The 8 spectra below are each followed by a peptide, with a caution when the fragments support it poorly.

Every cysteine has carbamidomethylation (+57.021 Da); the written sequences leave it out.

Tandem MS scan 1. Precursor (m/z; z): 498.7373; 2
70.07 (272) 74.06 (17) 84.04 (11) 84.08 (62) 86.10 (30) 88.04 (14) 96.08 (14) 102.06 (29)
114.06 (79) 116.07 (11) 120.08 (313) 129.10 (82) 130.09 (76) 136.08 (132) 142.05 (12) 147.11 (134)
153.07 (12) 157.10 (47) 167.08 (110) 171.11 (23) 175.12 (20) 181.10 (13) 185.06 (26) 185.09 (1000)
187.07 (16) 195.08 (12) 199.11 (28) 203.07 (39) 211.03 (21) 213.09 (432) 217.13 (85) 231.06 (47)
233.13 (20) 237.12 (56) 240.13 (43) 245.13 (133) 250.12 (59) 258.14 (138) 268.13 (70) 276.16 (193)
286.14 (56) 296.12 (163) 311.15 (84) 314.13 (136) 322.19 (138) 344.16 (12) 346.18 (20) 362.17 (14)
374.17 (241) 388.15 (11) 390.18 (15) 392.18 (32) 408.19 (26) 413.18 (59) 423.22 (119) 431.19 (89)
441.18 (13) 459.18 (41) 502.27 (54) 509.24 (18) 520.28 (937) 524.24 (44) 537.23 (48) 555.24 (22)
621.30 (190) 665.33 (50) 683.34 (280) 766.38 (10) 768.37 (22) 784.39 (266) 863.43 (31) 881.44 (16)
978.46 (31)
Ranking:
- (+26.02)-DATYPFEK, medium
Fragment ions: imm P at 70.07; imm T at 74.06; imm E-H2O at 84.04; imm K-NH3 at 84.08; imm D at 88.04; imm E at 102.06; a1 at 114.06; imm F at 120.08; y1-H2O at 129.10; y1-NH3 at 130.09; imm Y at 136.08; b1 at 142.05; y1 at 147.11; a2 at 185.09; b2-H2O at 195.08; b2 at 213.09; int(PF-CO) at 217.13; int(PF) at 245.13; y2-H2O at 258.14; y2 at 276.16; a3 at 286.14; b3-H2O at 296.12; b3 at 314.13; int(TYP-H2O) at 344.16; int(TYP) at 362.17; int(PFE) at 374.17; int(YPF) at 408.19; y3 at 423.22; b4-H2O at 459.18; y4-H2O at 502.27; int(TYPF) at 509.24; y4 at 520.28; int(YPFE) at 537.23; y5-H2O at 665.33; y5 at 683.34; y6-H2O at 766.38; y6 at 784.39

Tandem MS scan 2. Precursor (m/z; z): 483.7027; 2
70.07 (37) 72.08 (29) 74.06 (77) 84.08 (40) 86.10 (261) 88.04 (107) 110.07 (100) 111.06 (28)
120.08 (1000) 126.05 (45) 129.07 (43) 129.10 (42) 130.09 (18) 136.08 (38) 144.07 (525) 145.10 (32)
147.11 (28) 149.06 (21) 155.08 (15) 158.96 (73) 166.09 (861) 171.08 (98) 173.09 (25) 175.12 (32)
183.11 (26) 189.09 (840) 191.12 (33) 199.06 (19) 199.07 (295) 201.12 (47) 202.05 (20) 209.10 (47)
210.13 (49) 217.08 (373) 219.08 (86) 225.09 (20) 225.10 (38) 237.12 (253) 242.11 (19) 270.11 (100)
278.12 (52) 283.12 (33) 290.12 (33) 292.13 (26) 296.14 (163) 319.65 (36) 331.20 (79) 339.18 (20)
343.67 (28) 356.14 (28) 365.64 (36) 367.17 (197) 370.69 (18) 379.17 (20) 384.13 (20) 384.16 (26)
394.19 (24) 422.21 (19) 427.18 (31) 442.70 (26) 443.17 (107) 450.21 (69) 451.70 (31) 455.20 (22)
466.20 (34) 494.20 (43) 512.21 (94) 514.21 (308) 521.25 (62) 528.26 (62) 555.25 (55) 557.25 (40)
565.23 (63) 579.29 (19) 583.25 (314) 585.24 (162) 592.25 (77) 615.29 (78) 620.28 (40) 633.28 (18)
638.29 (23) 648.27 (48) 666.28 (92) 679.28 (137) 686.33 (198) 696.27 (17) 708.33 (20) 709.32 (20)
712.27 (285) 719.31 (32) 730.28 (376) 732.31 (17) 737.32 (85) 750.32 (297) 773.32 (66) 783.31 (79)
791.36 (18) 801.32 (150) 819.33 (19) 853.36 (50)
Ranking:
- DTASHAM(+15.99)AF, high
Precursor mass error: -0.4 ppm
From protein: Cupredoxin (NCAV_1650, A0A2K5AT37)
Peptide ends: one end was not made by the enzyme
Fragment ions: imm T at 74.06; a1 at 88.04; imm H at 110.07; imm F at 120.08; int(TA-CO) at 145.10; int(TA-H2O) at 155.08; y1 at 166.09; int(TA) at 173.09; a2 at 189.09; b2-H2O at 199.07; int(HA) at 209.10; b2 at 217.08; int(AM(+15.99)) at 219.08; int(SH) at 225.10; y2 at 237.12; b3-H2O at 270.11; int(ASH-H2O) at 278.12; b6-H2O^2 at 283.12; int(AM(+15.99)A) at 290.12; b6^2 at 292.13; int(ASH) at 296.14; int(HAM(+15.99)) at 356.14; b7^2 at 365.64; int(ASHA) at 367.17; y3 at 384.16; int(HAM(+15.99)A) at 427.18; int(SHAM(+15.99)) at 443.17; precursor-CH4SO^2 at 451.70; y4 at 455.20; b5-H2O at 494.20; b5 at 512.21; y5-CH4SO at 528.26; a6 at 555.25; b6-H2O at 565.23; b6 at 583.25; y5 at 592.25; b7-CH4SO at 666.28; y6 at 679.28; y7-CH4SO at 686.33; b7-H2O at 712.27; b7 at 730.28; y7-H2O at 732.31; b8-CH4SO at 737.32; y7 at 750.32; a8 at 773.32; b8-H2O at 783.31; b8 at 801.32

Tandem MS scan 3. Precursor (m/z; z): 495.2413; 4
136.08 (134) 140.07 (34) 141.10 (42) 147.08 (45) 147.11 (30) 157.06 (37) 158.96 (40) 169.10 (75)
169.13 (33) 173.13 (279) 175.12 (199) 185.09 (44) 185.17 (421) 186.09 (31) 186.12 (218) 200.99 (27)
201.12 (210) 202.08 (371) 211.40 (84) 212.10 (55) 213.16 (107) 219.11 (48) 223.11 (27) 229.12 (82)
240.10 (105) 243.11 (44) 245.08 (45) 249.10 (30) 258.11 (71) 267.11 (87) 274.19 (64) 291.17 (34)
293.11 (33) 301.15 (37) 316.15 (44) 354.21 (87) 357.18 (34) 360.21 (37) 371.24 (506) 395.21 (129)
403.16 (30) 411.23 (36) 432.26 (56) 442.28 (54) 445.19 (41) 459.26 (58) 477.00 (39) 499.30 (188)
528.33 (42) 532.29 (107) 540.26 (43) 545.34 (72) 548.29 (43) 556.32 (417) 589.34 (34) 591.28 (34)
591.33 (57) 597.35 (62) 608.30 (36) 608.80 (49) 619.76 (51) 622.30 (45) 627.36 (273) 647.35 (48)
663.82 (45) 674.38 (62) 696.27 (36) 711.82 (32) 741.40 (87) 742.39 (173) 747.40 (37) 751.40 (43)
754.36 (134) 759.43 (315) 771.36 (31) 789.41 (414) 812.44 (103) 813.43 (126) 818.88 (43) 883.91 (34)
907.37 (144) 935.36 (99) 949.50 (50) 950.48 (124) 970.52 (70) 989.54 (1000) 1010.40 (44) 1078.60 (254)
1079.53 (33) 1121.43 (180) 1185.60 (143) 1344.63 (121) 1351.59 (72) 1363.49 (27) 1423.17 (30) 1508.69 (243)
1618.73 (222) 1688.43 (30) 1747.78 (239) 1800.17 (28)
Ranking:
- IVEQYEHEHAN(+0.98)AGGAPVR, fairly high
- IVEQ(+0.98)YEHEHANAGGAPVR, very low
These differ only in where the modification sits.
Precursor mass error: +1.0 ppm
From protein: Proton-translocating NADH-quinone oxidoreductase, chain M (NCAV_0273, A0A2K5APB4)
Fragment ions (first sequence): imm Y at 136.08; y1 at 175.12; a2 at 185.17; int(AGG) at 186.09; y3^2 at 186.12; b2 at 213.16; int(AN(+0.98)A) at 258.11; y2 at 274.19; y3-NH3 at 354.21; int(VEQ) at 357.18; y3 at 371.24; y4 at 442.28; y5 at 499.30; y6 at 556.32; y12^2 at 608.80; y17^3 at 622.30; y7 at 627.36; b12^2 at 711.82; y8 at 742.39; y9 at 813.43; y15^2 at 818.88; y10 at 950.48; y11 at 1079.53; b11 at 1351.59; y14 at 1508.69; y15-H2O at 1618.73; y16-H2O at 1747.78

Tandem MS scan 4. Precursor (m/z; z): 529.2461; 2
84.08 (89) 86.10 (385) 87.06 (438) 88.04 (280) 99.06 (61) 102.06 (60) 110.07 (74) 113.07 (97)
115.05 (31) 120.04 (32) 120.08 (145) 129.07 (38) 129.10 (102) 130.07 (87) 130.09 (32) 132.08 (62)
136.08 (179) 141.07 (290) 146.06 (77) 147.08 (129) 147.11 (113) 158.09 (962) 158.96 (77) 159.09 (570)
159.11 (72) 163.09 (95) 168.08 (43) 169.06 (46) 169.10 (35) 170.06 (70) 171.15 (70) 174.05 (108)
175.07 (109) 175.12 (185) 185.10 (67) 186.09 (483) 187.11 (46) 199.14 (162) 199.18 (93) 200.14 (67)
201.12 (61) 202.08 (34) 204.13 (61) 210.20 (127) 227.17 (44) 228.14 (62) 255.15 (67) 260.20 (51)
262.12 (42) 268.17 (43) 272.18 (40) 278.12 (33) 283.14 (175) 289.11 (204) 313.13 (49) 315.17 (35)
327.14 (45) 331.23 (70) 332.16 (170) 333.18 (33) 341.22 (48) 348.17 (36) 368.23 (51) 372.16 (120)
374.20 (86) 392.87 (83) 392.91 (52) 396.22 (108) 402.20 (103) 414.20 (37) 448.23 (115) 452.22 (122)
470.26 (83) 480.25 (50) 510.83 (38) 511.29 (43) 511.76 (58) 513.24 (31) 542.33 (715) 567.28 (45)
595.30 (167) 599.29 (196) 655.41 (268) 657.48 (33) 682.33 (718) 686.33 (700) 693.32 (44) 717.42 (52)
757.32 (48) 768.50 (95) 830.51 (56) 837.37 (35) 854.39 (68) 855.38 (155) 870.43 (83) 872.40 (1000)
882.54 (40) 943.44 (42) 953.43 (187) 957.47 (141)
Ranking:
- NAWSFSW(+3.99)R, fairly high
Precursor mass error: -0.1 ppm
From protein: ABC-type nitrate/sulfonate/bicarbonate transport system, permease component (NCAV_1334, A0A2K5AS71)
Fragment ions: a1 at 87.06; imm F at 120.08; a2 at 158.09; imm W at 159.09; b2-H2O at 168.08; b2-NH3 at 169.06; y1 at 175.12; b2 at 186.09; y2-NH3 at 348.17; b3 at 372.16; y3 at 452.22; y4 at 599.29; y5 at 686.33; y6-H2O at 854.39; y6-NH3 at 855.38; y6 at 872.40; y7 at 943.44

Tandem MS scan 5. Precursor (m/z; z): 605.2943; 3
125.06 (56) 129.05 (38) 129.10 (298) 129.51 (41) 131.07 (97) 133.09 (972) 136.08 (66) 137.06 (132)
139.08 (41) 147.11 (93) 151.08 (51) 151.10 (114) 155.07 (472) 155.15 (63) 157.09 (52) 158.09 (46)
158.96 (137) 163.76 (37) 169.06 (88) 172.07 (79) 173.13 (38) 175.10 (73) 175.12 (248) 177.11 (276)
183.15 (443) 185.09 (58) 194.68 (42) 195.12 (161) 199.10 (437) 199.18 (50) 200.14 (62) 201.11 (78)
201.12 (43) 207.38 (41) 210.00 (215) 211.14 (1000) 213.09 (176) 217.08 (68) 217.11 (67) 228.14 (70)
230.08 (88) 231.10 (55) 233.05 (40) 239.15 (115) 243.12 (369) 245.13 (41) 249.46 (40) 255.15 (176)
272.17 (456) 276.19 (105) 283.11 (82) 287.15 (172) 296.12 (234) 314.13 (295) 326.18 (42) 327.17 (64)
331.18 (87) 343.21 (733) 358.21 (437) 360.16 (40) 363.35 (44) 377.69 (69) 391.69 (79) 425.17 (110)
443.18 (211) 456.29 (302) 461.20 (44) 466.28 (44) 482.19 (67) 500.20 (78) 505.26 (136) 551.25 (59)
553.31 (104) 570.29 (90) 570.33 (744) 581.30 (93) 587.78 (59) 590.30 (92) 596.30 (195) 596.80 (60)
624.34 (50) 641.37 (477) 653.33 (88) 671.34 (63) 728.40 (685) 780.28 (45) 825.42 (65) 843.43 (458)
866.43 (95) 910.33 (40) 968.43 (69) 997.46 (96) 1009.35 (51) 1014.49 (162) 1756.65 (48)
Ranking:
- (+26.02)-IAFPDTEGNDSANIAPR, fairly high
Precursor mass error: -1.7 ppm
From protein: Uncharacterized protein (NCAV_1579, A0A2K5AT13)
Fragment ions: y1-NH3 at 158.09; int(GN) at 172.07; y1 at 175.12; a2 at 183.15; int(PD-CO) at 185.09; int(NI-CO) at 200.14; b2 at 211.14; int(PD) at 213.09; int(DT) at 217.08; int(NI) at 228.14; int(ND) at 230.08; int(TE) at 231.10; int(FP) at 245.13; y2-NH3 at 255.15; y2 at 272.17; int(PDT-H2O) at 296.12; int(PDT) at 314.13; y3-NH3 at 326.18; y3 at 343.21; b3 at 358.21; int(FPD) at 360.16; int(PDTE) at 443.18; y4 at 456.29; int(FPDT) at 461.20; int(PDTEG) at 500.20; y5-NH3 at 553.31; b5 at 570.29; y5 at 570.33; y6-NH3 at 624.34; y6 at 641.37; b6-H2O at 653.33; b6 at 671.34; y7 at 728.40; y8-H2O at 825.42; y8 at 843.43; y10-NH3 at 997.46; y10 at 1014.49

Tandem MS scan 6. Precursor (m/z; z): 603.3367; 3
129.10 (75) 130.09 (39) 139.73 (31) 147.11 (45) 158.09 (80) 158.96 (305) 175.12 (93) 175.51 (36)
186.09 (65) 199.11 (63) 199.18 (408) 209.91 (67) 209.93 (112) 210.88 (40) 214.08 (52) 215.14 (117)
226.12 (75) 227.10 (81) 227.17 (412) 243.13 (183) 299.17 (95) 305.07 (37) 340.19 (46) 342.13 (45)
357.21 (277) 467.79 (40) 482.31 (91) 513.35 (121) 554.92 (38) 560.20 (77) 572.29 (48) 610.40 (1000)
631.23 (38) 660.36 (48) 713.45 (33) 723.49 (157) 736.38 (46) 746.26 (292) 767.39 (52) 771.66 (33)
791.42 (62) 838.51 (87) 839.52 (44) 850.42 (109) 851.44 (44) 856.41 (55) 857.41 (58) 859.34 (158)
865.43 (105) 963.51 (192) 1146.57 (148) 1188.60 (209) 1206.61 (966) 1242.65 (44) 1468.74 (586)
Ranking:
- LLLPEDW(+31.99)ADIPPLRK, fairly high
Precursor mass error: +0.2 ppm
From protein: NADH dehydrogenase (NCAV_0266, A0A2K5AP93)
Fragment ions: y1-H2O at 129.10; y1-NH3 at 130.09; y1 at 147.11; a2 at 199.18; b2 at 227.17; int(LPE) at 340.19; int(PED) at 342.13; y4 at 513.35; int(PEDW(+31.99)) at 560.20; y5 at 610.40; y6 at 723.49; int(PEDW(+31.99)AD) at 746.26; y13^2 at 791.42; y7 at 838.51; y10 at 1242.65; y12 at 1468.74

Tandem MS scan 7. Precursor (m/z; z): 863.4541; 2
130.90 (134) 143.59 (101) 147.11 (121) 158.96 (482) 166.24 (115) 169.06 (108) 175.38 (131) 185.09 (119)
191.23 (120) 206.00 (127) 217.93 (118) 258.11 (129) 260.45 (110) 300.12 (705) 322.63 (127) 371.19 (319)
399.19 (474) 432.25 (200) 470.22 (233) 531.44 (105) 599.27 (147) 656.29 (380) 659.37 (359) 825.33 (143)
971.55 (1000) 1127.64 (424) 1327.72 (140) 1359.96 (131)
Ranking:
- (+26.02)-TGDVAEGVGAAIGGIGVEK, fairly high
Precursor mass error: -0.5 ppm
From protein: DUF1512 domain-containing protein (NCAV_1076, A0A2K5ARH6)
Fragment ions: y1 at 147.11; b2 at 185.09; int(AEG) at 258.11; b3 at 300.12; a4 at 371.19; b4 at 399.19; y4 at 432.25; b5 at 470.22; b6 at 599.27; b7 at 656.29; y7 at 659.37; y11 at 971.55; y13 at 1127.64; y15 at 1327.72

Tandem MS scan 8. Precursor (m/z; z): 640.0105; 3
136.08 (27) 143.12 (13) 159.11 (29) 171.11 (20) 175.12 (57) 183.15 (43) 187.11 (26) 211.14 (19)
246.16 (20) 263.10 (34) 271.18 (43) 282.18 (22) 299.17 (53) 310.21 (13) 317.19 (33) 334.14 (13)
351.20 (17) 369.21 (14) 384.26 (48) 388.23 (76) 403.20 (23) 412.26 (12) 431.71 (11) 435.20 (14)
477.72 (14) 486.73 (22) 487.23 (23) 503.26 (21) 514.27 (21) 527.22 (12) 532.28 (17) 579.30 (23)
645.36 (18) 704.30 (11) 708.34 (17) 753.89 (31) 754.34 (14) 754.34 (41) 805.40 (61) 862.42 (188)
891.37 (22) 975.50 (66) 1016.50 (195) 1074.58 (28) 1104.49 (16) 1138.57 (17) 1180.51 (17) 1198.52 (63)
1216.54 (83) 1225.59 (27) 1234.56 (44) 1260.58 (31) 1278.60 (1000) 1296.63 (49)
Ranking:
- LGAGIPIASYIGPEIN(-17.03)GHR, medium
Fragment ions: imm Y at 136.08; a2 at 143.12; b2 at 171.11; y1 at 175.12; int(IP-CO) at 183.15; int(IP) at 211.14; a4 at 271.18; int(PIA) at 282.18; b4 at 299.17; int(PIAS) at 369.21; a5 at 384.26; y7^2 at 403.20; b5 at 412.26; y8^2 at 431.71; int(PIASY) at 532.28; y5 at 579.30; int(PIASYI) at 645.36; y6 at 708.34; y14^2 at 753.89; y7 at 805.40; y8 at 862.42; y9 at 975.50; y10 at 1138.57; y11 at 1225.59; y12 at 1296.63

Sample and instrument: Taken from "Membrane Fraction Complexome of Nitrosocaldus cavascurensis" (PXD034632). Organism(s): Candidatus Nitrosocaldus cavascurensis. The digest was prepared with trypsin. Instrument = Q Exactive HF. These are deconvoluted peaks, so an ion of higher charge, the precursor included, can appear at its 1+ m/z.